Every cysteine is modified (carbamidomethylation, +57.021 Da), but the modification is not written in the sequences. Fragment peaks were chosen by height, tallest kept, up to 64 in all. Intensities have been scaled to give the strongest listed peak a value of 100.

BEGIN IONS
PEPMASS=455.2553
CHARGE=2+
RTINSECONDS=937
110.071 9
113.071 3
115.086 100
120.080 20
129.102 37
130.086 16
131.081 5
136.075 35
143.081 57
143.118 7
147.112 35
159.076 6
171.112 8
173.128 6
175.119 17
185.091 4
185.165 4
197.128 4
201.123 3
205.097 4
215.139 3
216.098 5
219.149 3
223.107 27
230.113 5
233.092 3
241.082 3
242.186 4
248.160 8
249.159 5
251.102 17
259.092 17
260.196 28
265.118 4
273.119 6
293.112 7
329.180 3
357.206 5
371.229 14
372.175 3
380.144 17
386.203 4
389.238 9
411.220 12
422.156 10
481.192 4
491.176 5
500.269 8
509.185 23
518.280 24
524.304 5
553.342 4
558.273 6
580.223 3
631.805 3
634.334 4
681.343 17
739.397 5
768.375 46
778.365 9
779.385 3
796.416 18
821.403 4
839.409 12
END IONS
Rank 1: LGSQIYTK - confident
Theoretical neutral mass: 908.4967 Da
Precursor error: -0.8 ppm
Bonds covered: 6 of 7
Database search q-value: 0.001
Precursor neutral mass: 908.496 Da
Order not shown by the fragments: S3-Q4
Peaks accounted for:
y1-H2O 129.102
y1-NH3 130.086
Imm-Y 136.075
a2 143.118
y1 147.112
b2 171.112
y2 248.160
b4 386.203
y3 411.220
y4 524.304
y6 739.397
y7-NH3 779.385
y7 796.416
Probable co-eluting peptide: AASYEEIK [z=2] - b2 143.081, b3 230.113, y2 260.196, y3 389.238, y4 518.280, y5 681.343, y6 768.375, y7 839.409

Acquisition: Experimental condition: organism: human gut metagenome; material: feces (ex vivo cultured gut microbiota). The enzyme used for digestion was trypsin. How were the spectra acquired? On Orbitrap Exploris 480, using HCD.